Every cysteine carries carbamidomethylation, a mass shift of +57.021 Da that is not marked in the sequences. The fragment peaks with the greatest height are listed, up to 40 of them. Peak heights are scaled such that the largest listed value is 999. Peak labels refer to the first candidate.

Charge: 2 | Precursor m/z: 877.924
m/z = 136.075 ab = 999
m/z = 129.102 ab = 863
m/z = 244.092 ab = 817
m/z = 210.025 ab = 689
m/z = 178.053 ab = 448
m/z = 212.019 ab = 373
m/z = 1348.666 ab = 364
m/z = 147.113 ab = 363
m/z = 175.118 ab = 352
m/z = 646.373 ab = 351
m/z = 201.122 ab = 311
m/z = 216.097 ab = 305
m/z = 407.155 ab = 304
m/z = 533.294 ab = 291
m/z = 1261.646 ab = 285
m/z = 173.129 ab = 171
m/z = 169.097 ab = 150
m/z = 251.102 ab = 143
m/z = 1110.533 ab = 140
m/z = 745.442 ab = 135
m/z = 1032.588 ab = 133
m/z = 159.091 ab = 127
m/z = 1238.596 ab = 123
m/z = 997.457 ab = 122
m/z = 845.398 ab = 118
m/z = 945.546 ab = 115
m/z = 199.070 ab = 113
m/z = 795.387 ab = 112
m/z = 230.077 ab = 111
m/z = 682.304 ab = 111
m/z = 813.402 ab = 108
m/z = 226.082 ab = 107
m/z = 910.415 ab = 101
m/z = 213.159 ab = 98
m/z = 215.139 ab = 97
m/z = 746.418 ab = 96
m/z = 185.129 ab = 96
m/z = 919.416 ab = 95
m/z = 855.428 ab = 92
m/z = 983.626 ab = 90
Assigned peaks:
mz,ion
147.11,y1 +K
533.29,y5
646.37,y6 +L
745.44,y7 +V
945.55,y9 +SL
1032.59,y10 +S
1261.65,y12 +ND
244.09,b2 +NE
407.16,b3 +Y
129.10,y1-H2O
226.08,b2-H2O
216.10,a2
173.13,int(SL-CO)
201.12,int(SL)
213.16,int(LV)
215.14,int(LT)
230.08,int(ND)
251.10,int(YS)
136.08,imm Y
Peptide candidates:
1. NEYSNDSSLVLTDAVK - 99%
Modifications: none
Theoretical neutral mass: 1753.8370 Da
Intensity explained: 60%
Bonds covered: 9 of 15
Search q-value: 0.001
Observed mass: 1753.833 Da
Order taken from the database: N1-E2, N5-D6, S8-L9, T12-V15

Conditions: Enzyme used for proteolysis: trypsin. Measured on Q Exactive HF.